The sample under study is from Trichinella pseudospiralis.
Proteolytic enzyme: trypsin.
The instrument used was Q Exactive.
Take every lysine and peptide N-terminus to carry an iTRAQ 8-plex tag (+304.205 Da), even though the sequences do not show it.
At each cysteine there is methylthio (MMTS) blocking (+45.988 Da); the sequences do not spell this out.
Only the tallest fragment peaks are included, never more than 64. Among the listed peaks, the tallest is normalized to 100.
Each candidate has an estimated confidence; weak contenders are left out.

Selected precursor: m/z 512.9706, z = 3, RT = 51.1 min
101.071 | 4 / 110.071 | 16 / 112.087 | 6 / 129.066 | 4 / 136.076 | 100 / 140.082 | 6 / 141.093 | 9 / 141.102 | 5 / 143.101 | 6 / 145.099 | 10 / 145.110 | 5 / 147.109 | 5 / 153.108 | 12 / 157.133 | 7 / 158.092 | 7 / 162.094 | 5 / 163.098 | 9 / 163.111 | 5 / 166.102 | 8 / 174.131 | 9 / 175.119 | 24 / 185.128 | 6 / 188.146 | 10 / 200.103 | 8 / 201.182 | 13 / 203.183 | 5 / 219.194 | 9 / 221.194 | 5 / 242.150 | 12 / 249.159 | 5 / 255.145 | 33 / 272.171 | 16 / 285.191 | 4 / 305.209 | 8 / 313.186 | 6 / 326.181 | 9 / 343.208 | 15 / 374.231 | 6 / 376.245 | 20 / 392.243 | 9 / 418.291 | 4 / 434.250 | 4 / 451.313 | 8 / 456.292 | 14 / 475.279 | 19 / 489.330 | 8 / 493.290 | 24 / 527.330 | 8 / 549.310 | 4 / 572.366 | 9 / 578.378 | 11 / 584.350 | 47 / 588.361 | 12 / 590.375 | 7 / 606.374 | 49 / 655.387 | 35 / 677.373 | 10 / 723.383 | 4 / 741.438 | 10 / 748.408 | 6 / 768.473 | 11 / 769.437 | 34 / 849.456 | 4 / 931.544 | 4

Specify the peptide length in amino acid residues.
Number of residues: 12.

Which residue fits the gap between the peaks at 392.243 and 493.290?
The difference is 101.047, which corresponds to threonine (T), residue mass 101.048.

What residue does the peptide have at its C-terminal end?
The residue is arginine (R).

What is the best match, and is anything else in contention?
STLYLAGALAPR
Assignment confidence: 0.99

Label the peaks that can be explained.
101.071  int AG-CO
112.087  R-NH3 immonium
129.066  int AG
136.076  Y immonium
157.133  int LA-CO
158.092  y1-NH3
175.119  y1
185.128  int LA
200.103  int AGA
242.150  int LAG
255.145  y2-NH3
272.171  y2
305.209  intact tag
313.186  int LAGA
326.181  y3-NH3
343.208  y3
392.243  b1
456.292  y4
475.279  b2-H2O
493.290  b2
527.330  y5
578.378  a3
584.350  y6
588.361  b3-H2O
606.374  b3
655.387  y7
741.438  a4
768.473  y8
769.437  b4
931.544  y9

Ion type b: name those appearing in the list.
b1, b2, b3 and b4.

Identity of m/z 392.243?
m/z 392.243 is b1: the first residue (S), charge 1+.

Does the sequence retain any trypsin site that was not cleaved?
None.